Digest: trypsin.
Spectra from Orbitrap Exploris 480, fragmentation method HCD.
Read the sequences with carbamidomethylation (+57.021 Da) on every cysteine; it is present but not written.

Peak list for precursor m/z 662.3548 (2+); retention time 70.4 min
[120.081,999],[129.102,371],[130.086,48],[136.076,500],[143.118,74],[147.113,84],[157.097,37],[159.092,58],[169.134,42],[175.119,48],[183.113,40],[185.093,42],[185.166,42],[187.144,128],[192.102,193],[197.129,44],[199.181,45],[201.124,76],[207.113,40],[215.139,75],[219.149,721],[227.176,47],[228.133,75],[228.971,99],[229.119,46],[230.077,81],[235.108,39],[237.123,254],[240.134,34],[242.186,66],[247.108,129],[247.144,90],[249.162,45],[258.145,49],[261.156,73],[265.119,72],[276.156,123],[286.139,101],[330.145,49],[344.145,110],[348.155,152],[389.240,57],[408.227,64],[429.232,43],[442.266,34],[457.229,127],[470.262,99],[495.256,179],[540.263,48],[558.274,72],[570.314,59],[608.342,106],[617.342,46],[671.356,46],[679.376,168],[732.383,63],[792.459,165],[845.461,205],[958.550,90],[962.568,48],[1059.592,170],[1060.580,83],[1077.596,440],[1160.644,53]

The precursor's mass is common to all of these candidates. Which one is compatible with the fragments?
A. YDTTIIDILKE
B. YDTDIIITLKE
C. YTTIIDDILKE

The answer is C.

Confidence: 0.99
Peaks accounted for: 276.156 y2; 389.240 y3; 732.383 y6; 845.461 y7; 958.550 y8; 1059.592 y9; 1160.644 y10; 265.119 b2; 258.145 y2-H2O; 247.108 b2-H2O; 348.155 b3-H2O; 237.123 a2; 344.145 int(IDD); 457.229 int(IIDD); 136.076 Y immonium